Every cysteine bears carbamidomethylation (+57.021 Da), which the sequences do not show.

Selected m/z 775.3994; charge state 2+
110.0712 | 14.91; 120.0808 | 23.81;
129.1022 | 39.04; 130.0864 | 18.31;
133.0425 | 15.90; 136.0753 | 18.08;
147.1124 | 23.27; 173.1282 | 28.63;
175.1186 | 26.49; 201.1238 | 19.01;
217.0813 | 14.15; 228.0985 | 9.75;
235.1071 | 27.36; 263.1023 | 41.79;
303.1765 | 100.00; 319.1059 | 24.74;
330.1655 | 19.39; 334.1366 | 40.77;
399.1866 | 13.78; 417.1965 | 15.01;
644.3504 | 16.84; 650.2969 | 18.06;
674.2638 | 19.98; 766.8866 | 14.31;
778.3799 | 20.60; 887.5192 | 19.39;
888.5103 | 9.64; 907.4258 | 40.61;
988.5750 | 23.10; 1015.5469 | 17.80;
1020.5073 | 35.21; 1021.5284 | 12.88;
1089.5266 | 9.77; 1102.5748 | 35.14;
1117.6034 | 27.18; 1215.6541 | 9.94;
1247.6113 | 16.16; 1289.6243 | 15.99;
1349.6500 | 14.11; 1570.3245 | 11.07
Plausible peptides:
  SISELLEKTMDQR (98%)
Modifications: none
Formula: C64H112N18O24S
Protein match: Transcriptional regulator for sigma-G-dependent genes (BATR1942_18890, A0ABM5M3G8)
Position in protein: 97-109
Species: Bacillus atrophaeus
Precursor neutral mass: 1548.784 Da
Order taken from the database: S1-I2, S3-E4, T9-D11
Ions assigned: 173.1282: a2; 175.1186: y1; 201.1238: b2; 303.1765: y2; 330.1655: int ISE; 399.1866: b4-18; 417.1965: b4; 650.2969: y5; 766.8866: p-17^2; 778.3799: y6; 907.4258: y7; 1020.5073: y8; 1247.6113: b11; 1349.6500: y11

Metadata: The sample was sourced from Bacillus atrophaeus ATCC 9372. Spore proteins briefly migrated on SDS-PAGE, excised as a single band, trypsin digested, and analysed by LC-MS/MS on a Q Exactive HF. Sample details: strain: ATCC 9372; material: spores; extract: SDS-PAGE single band, trypsin digest. Proteins were proteolysed with trypsin. Data were collected on Q Exactive HF.